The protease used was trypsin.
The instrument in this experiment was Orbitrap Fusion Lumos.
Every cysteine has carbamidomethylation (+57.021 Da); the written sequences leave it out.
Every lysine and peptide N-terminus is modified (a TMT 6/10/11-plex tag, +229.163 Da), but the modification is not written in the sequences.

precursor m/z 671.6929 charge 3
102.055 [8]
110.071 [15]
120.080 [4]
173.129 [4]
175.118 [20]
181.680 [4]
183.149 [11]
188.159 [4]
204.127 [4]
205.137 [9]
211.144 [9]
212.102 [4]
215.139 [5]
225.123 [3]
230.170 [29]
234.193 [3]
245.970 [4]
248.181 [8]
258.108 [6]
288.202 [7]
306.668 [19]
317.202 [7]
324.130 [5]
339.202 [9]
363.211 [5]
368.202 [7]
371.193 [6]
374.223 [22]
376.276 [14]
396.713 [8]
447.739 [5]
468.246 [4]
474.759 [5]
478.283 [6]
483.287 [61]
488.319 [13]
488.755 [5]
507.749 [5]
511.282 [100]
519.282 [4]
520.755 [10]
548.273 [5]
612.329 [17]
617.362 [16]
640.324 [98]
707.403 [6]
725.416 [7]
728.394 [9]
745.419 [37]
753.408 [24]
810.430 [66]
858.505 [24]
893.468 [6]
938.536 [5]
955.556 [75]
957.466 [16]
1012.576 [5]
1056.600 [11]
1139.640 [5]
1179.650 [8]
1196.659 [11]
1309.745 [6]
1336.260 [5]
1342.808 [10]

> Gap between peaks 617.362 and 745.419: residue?
The step is 128.057; glutamine (Q) has residue mass 128.059 and matches it.

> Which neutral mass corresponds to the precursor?
2012.057 Da, calculated as (m/z − 1.00728) × 3.

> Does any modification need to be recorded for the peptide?
Yes. Present: oxidation on M7.

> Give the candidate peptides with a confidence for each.
SGHELGM[Oxidation]TPLQELSLR - 99%

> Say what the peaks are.
imm(E) = 102.055 | imm(H) = 110.071 | y(1) = 175.118 | internal PL-CO = 183.149 | internal PL = 211.144 | cleaved tag = 230.170 | internal QE = 258.108 | y(2) = 288.202 | b(1) = 317.202 | internal GHE = 324.130 | internal PLQ = 339.202 | b(5)-H2O++ = 368.202 | internal LQE = 371.193 | b(2) = 374.223 | b(6)-H2O++ = 396.713 | internal PLQE = 468.246 | y(8)++ = 478.283 | a(3) = 483.287 | y(4) = 488.319 | b(3) = 511.282 | b(8)-H2O++ = 520.755 | a(4) = 612.329 | y(5) = 617.362 | b(4) = 640.324 | a(5) = 725.416 | y(6)-NH3 = 728.394 | y(6) = 745.419 | b(5) = 753.408 | b(6) = 810.430 | y(7) = 858.505 | b(7)-CH4SO = 893.468 | y(8)-NH3 = 938.536 | y(8) = 955.556 | b(7) = 957.466 | y(9) = 1056.600 | y(10)-CH4SO = 1139.640 | y(11)-CH4SO = 1196.659 | y(12)-CH4SO = 1309.745

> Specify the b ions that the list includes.
b1, b2, b3, b4, b5, b6 and b7.

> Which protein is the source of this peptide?
Brefeldin A-inhibited guanine nucleotide-exchange protein 2 (Arfgef2, A2A5R2), residues 552 to 567.